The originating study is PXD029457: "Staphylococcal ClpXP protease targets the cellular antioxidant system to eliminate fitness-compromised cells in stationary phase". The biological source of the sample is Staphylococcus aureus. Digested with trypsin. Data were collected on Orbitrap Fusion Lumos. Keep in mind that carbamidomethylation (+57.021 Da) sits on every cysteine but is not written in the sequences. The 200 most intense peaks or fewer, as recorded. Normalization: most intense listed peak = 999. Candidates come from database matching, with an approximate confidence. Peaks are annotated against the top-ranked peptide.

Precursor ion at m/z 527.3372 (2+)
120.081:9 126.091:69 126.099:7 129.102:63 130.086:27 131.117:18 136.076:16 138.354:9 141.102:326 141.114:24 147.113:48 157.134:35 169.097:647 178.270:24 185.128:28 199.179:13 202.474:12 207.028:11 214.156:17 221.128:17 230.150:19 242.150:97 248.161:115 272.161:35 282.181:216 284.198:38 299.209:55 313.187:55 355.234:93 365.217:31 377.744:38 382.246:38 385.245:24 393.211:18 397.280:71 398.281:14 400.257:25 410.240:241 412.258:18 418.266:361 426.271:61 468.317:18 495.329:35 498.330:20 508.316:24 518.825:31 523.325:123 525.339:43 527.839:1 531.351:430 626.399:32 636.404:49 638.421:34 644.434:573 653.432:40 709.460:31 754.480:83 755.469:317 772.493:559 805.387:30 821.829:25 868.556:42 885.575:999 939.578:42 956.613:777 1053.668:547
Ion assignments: -
ID: no reliable match